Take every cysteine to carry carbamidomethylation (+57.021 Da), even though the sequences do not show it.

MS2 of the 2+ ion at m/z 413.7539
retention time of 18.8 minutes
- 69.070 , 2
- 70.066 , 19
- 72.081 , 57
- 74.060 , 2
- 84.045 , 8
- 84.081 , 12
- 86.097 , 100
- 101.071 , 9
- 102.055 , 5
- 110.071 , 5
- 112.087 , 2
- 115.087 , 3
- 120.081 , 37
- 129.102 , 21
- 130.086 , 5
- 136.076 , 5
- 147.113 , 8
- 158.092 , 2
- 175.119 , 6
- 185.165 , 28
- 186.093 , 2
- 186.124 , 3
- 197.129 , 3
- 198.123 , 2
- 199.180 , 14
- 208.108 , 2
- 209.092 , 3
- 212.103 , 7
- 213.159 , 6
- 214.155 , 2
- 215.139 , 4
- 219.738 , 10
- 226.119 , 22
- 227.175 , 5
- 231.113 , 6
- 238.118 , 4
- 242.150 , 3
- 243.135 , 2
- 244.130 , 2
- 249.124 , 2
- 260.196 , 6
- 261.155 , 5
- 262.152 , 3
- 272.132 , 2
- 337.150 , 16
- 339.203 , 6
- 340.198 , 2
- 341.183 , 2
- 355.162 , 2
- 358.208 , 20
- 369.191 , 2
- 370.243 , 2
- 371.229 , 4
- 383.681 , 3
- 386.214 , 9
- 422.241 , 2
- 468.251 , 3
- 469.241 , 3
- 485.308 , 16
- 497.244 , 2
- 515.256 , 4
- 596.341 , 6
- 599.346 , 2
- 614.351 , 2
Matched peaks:
* 86.097 = imm(L/I)
* 72.081 = imm(V)
* 185.165 = a2
* 226.119 = int PQ
* 129.102 = y1-H2O
* 70.066 = imm(P)
* 485.308 = y4
* 337.150 = int EPQ-H2O
* 84.081 = imm(K-NH3)
* 101.071 = imm(Q)
* 147.113 = y1
* 84.045 = imm(E-H2O)
* 213.159 = b2
* 260.196 = y2
* 339.203 = int PQI
* 596.341 = y5-H2O
* 130.086 = y1-NH3
* 102.055 = imm(E)
* 371.229 = y3-NH3
* 215.139 = int LE-CO
* 242.150 = int QI
* 214.155 = int QI-CO
* 198.123 = int PQ-CO
* 370.243 = y3-H2O
* 355.162 = int EPQ
* 243.135 = int LE
* 614.351 = y5
Candidate: VLEPQIK
Confidence: 0.60
Precursor neutral mass: 825.493 Da

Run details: In terms of species, the sample is from Plasmodium falciparum 3D7. Sample details: genotype: episomal PfRbx1-myc expression; treatment: Myc-Trap immunoprecipitation; extract: anti-Myc immunoprecipitate eluate. Peptides were generated by digestion with trypsin. Fragmentation was carried out by HCD, with Q Exactive HF as the instrument.